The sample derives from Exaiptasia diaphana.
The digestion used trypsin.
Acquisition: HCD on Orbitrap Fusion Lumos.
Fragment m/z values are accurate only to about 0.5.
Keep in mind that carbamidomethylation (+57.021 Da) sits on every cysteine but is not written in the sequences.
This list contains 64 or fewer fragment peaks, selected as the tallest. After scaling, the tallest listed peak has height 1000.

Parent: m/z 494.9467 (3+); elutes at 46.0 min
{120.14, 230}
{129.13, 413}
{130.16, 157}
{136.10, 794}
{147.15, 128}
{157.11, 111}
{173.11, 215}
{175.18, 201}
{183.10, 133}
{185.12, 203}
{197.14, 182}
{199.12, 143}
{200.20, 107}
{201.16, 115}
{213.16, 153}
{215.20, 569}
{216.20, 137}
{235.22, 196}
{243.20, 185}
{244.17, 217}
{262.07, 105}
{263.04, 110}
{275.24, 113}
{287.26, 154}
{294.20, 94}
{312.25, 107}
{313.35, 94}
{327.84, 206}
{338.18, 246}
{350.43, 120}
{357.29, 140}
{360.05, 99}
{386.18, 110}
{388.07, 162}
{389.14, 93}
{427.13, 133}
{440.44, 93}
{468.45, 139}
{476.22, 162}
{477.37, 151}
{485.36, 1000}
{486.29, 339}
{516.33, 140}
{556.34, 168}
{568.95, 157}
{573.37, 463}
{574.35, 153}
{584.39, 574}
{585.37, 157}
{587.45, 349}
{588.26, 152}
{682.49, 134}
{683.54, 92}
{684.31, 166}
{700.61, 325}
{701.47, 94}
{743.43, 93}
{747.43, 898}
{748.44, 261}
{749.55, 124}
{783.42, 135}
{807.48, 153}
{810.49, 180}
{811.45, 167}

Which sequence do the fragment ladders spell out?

With m/z 494.9467 and charge 3+, the precursor has a neutral mass of 1481.818 Da.

The y series goes from the C-terminus, and its starting value is water plus a proton (19.018):
y1 147.15: +128.13 = K/Q
y2 275.24: +128.09 = K/Q
y4 516.33: +241.09 = a gap (could be K/Q + L/I, in either order)
y5 587.45: +71.12 = A
y6 700.61: +113.16 = L/I
Delta (MH+ - last y): 782.22 = a gap, not read here

b ions: N-terminus first, starting mass one proton (1.007):
b2 244.17: +243.16 = a gap (could be D + K/Q, or E + N, or G + W, or R + S, in either order)
b3 357.29: +113.12 = L/I
b4 485.36: +128.07 = K/Q
b5 556.34: +70.98 = A
b6 684.31: +127.97 = K/Q
b7 783.42: +99.11 = V

What the steps support is <243.16>L(K/Q)A(K/Q)VLA<241.09>(K/Q)(K/Q); they leave the rest open. L is written for L/I.

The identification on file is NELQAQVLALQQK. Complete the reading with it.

243.16: NE, 243.086 by calculation
241.09: LQ, 241.143 by calculation
Calculated mass 1481.820 Da; observed 1481.818 Da.

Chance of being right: 0.99
Fragment assignments:
147.15  y1
275.24  y2
516.33  y4
587.45  y5
700.61  y6
244.17  b2
357.29  b3
485.36  b4
556.34  b5
684.31  b6
783.42  b7
129.13  y1-H2O
486.29  b4 13C
588.26  y5 13C
701.47  y6 13C